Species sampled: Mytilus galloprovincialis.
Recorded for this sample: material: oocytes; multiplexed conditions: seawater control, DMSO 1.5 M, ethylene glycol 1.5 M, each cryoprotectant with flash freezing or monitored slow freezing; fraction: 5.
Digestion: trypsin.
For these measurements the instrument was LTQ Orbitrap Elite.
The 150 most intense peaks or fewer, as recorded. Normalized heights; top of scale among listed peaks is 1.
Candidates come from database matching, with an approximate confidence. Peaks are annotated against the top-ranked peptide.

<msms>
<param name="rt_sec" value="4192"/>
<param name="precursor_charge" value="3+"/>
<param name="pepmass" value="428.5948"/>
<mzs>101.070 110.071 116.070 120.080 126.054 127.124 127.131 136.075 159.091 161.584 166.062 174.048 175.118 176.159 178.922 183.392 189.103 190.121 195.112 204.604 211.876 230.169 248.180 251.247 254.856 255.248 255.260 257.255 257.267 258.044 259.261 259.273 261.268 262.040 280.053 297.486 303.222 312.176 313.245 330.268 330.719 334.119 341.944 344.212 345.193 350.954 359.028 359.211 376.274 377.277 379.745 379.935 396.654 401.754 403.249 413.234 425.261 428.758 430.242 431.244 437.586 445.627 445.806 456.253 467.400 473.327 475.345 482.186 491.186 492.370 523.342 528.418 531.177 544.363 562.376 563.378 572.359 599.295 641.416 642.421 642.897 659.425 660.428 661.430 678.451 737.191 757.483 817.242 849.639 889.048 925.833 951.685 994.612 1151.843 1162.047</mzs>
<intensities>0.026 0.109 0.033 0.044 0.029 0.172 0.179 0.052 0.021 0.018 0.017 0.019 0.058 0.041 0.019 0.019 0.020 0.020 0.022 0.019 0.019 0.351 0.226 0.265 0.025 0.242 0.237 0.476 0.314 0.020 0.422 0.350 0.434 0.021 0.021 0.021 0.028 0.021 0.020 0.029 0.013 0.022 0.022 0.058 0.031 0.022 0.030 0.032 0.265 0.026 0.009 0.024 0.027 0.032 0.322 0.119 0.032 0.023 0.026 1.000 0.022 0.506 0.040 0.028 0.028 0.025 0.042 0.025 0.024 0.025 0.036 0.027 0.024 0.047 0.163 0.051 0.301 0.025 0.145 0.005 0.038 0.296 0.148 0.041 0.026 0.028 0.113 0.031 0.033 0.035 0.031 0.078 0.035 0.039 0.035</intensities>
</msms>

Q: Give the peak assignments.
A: 376.274: y1 +K(+229.16); 475.345: y2 +V; 562.376: y3 +S; 659.425: y4 +P; 344.212: b2 +(+229.16)-GG; 431.244: b3 +S; 544.363: y3-H2O; 641.416: y4-H2O; 413.234: b3-H2O; 403.249: a3; 230.169: tag ion; 127.124: reporter; 127.131: reporter; 377.277: y1 13C; 563.378: y3 13C; 642.421: y4-H2O 13C; 660.428: y4 13C; 661.430: y4 13C2

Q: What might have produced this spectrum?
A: (+229.16)-GGSPPPSVK(+229.16)
Est. probability: 99%